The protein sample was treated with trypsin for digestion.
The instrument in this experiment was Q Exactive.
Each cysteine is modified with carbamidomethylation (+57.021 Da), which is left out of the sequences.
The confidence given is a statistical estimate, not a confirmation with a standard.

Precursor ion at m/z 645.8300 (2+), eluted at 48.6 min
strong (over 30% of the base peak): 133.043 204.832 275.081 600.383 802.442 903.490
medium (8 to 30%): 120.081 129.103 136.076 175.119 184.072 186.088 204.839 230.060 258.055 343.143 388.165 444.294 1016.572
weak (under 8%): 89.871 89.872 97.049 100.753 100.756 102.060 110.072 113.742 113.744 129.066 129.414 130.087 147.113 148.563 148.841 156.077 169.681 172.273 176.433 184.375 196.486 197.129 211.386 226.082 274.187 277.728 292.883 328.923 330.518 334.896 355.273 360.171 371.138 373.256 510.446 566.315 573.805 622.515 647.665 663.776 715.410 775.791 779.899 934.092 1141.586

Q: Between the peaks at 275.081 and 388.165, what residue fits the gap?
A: The gap equals 113.084 and corresponds to leucine or isoleucine (L/I), which has a residue mass of 113.084.

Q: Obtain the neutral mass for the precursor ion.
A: 1289.645 Da, from (m/z − 1.00728) × 2.

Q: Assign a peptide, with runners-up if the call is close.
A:
1. CNITSDGVAVVR - 99%

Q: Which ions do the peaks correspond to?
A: 175.119 = y1; 274.187 = y2; 373.256 = y3; 444.294 = y4; 600.383 = y6; 715.410 = y7; 802.442 = y8; 903.490 = y9; 1016.572 = y10; 275.081 = b2; 388.165 = b3; 258.055 = b2-NH3; 371.138 = b3-NH3; 133.043 = a1; 360.171 = a3

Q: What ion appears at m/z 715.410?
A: m/z 715.410 is due to y7, that is, the last 7 residues (DGVAVVR), charge 1+.

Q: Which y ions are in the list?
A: y1, y2, y3, y4, y6, y7, y8, y9 and y10.

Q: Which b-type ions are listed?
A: b2 and b3.

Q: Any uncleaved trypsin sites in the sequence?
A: No missed sites.